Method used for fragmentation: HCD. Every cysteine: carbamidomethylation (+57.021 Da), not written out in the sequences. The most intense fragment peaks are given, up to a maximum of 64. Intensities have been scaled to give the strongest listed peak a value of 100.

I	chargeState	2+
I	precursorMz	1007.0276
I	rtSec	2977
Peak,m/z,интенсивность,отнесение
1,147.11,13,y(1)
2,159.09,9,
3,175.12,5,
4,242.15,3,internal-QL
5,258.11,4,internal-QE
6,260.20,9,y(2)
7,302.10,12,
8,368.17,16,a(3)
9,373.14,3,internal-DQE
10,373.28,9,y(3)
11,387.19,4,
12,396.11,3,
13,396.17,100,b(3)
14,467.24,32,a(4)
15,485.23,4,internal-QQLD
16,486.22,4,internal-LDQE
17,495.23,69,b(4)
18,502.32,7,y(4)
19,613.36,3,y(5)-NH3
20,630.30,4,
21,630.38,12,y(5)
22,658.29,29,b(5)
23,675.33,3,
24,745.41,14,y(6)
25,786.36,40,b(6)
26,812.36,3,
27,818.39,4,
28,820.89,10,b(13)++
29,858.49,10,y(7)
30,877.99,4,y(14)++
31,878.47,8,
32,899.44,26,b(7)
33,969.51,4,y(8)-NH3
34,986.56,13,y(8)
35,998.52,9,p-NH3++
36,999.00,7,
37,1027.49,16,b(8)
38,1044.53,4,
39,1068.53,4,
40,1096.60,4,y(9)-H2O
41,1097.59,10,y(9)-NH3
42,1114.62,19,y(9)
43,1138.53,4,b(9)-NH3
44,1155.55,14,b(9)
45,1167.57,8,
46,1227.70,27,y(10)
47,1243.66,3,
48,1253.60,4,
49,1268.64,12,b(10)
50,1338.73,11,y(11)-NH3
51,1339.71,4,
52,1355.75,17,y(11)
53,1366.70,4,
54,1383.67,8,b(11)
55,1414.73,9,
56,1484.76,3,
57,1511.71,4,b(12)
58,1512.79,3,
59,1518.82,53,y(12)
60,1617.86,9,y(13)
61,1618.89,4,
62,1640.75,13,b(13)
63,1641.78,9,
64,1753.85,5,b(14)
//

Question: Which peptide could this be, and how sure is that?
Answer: (-17.03)-QFHVYQLQQLDQELLK
Assignment confidence: very strong, 99%

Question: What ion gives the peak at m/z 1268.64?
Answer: m/z 1268.64 is assigned as b(10), that is, the first 10 residues (QFHVYQLQQL), charge 1+.